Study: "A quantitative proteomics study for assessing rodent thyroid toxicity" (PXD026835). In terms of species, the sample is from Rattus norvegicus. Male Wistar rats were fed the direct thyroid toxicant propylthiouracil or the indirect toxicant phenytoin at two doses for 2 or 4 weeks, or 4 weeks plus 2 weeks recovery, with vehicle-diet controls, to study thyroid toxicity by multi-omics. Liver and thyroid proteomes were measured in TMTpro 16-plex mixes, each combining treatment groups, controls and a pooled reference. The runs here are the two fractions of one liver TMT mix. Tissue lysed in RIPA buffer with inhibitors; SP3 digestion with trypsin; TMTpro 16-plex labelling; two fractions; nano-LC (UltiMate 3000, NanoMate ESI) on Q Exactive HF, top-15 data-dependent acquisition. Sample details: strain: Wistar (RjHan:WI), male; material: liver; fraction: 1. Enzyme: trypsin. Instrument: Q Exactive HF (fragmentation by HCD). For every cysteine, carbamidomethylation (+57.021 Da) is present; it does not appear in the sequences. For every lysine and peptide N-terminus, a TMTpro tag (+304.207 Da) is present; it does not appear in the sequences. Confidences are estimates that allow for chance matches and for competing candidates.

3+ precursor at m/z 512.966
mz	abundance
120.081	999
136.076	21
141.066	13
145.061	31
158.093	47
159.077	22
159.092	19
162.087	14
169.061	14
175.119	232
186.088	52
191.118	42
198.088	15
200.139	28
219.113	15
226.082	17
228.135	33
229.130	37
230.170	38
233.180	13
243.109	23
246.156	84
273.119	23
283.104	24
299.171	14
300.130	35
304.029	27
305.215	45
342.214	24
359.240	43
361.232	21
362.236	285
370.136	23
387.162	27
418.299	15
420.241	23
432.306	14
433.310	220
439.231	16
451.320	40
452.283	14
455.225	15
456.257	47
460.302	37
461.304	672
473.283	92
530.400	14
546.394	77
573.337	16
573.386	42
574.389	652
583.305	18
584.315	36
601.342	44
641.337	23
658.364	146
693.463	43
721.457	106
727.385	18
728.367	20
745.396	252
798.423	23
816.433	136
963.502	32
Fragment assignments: y(1) at 175.12, y(2) at 246.16, y(3) at 359.24, y(4) at 473.28, y(5) at 601.34, y(6) at 658.36, y(7) at 745.40, y(8) at 816.43, y(9) at 963.50, b(1) at 362.24, b(2) at 461.30, b(3) at 574.39, b(4) at 721.46, y(1)-NH3 at 158.09, y(2)-NH3 at 229.13, y(3)-NH3 at 342.21, y(4)-NH3 at 456.26, y(5)-NH3 at 584.32, y(6)-NH3 at 641.34, y(7)-H2O at 727.39, y(7)-NH3 at 728.37, y(8)-H2O at 798.42, a(2) at 433.31, a(3) at 546.39, a(4) at 693.46, internal-AS-H2O at 141.07, internal-SG at 145.06, internal-AS at 159.08, internal-GQ at 186.09, internal-FA-CO at 191.12, internal-NL-CO at 200.14, internal-FA at 219.11, internal-NL at 228.14, internal-QN at 243.11, internal-SGQ at 273.12, internal-NLA at 299.17, internal-GQN at 300.13, internal-SGQN at 387.16, imm(F) at 120.08, whole tag at 305.22
Potential peptides:
#1 GVLFASGQNLAR, 99%
Mods: only the fixed ones; Molecular formula: C62[13C]7H114N18[15N]2O19; Intensity explained: 90%; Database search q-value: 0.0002; Source protein: Cytosol aminopeptidase (Lap3, Q68FS4); Species: Rattus norvegicus; Residues whose order the peaks leave open: none